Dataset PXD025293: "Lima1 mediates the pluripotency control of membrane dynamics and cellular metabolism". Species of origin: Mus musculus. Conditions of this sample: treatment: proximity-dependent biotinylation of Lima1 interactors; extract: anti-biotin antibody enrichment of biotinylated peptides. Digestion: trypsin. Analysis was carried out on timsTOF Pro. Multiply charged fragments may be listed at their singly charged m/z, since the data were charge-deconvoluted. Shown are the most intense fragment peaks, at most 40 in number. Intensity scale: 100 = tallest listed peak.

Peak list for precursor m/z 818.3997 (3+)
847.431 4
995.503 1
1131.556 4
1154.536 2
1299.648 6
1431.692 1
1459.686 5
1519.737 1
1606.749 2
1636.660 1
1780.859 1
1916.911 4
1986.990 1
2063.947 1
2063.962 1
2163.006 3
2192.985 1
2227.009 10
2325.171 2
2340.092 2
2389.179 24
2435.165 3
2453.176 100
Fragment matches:
847.431: y7
1131.556: y9
1154.536: b9
1299.648: y11
1431.692: a12
1459.686: b12
1519.737: y13
1606.749: b13
1916.911: y16
2063.947: y17
2163.006: y18-CH4SO
2227.009: y18
2340.092: y19
2453.176: parent
Likeliest peptide: LLYM[Oxidation]HM[Oxidation]LGYPAHFGQLEC[Carbamidomethyl]LK (confidence 0.90)
PTMs: oxidation on M4, oxidation on M6 and carbamidomethylation on C18; Chemical formula: C112H169N27O29S3; Calculated monoisotopic mass: 2452.1742 Da; Mass error: +1.3 ppm; Intensity explained: 80%; Protein's organism: Mus musculus; Order not shown by the fragments: H5-L7, G8-Y9, P10-A11, G14-K20